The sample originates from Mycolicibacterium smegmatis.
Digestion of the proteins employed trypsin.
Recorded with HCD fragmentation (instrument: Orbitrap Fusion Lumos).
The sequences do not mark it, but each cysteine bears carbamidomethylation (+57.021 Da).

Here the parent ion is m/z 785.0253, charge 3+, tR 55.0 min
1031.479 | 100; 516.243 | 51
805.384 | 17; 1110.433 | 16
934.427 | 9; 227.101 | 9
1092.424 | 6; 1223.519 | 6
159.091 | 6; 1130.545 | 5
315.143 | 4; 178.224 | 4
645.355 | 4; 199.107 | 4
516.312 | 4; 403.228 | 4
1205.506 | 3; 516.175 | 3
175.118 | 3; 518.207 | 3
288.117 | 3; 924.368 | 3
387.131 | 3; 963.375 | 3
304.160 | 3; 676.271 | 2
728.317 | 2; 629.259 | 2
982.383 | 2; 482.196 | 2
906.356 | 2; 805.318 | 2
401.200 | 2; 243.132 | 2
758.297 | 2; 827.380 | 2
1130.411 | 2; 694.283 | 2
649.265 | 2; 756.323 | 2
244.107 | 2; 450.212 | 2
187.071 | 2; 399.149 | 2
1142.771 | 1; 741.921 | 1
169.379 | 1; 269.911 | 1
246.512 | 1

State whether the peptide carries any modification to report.
The answer is no.

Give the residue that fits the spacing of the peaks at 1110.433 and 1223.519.
Observed difference: 113.086. Matching residue: leucine or isoleucine (L/I). Residue mass: 113.084.

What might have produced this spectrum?
AGWYDTETGELVPECEIVER, near certain

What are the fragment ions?
y1 175.118, y2 304.160, y3 403.228, y4 516.312, y5 645.355, y6 805.384, y7 934.427, y8 1031.479, y8(2+) 516.243, y9 1130.545, b3 315.143, b6 694.283, b8 924.368, b10 1110.433, b11 1223.519, b6-H2O 676.271, b7-H2O 805.318, b8-H2O 906.356, b9-H2O 963.375, b10-H2O 1092.424, b11-H2O 1205.506, int(GE) 187.071, int(PE-CO) 199.107, int(PE) 227.101, int(EL) 243.132, int(GW) 244.107, int(ETG) 288.117, int(PEC) 387.131, int(TGEL) 401.200, int(PECE) 516.175, int(PECEI) 629.259, W immonium 159.091

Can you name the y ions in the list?
y1, y2, y3, y4, y5, y6, y7, y8 and y9.

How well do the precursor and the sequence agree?
A theoretical m/z of 785.0266 puts the error at -1.7 ppm.